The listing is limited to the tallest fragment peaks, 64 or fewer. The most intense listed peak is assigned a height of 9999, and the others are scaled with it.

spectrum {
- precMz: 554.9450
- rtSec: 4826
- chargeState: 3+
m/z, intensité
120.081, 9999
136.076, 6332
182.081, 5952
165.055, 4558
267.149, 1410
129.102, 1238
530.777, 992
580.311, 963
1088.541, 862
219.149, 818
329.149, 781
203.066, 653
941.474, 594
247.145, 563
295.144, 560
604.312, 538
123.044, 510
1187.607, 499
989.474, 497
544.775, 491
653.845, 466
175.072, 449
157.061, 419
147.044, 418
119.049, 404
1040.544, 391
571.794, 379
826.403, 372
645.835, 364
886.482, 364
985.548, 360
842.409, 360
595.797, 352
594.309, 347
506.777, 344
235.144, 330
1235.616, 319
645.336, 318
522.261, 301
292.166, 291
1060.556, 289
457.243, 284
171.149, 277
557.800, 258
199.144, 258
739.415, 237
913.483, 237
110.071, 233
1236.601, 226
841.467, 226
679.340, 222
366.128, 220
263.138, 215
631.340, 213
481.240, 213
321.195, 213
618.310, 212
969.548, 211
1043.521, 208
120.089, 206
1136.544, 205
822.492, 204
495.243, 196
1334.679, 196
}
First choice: SDYKGKYVVFFFY (prob. 99%)
Mods: none
Formula: C85H111N15O20
Bond coverage: 9 of 12
Protein: Peroxiredoxin-1 (PRDX1, Q06830)
Protein positions: 32-44
Taxon: Homo sapiens
Neutral mass: 1661.813 Da
Residues the ladder does not order: S1-D2, K4-K6
Explained peaks: Imm-F = 120.081, Imm-Y = 136.076, int VV-CO = 171.149, a2 = 175.072, y1 = 182.081, int VV = 199.144, b2 = 203.066, int VF-CO = 219.149, int YV-CO = 235.144, int VF = 247.145, int YV = 263.138, int FF-CO = 267.149, int YK = 292.166, int FF = 295.144, y2 = 329.149, b3 = 366.128, b10++ = 594.309, b6 = 679.340, b7 = 842.409, a8 = 913.483, b8 = 941.474, b9 = 1040.544, b10 = 1187.607, b11 = 1334.679

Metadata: The study's record names Escherichia coli and Homo sapiens. Sample details: strain: A549; material: cells. No protease digestion was performed before the peptides were measured. Instrument = Orbitrap Exploris 480; fragmentation = HCD.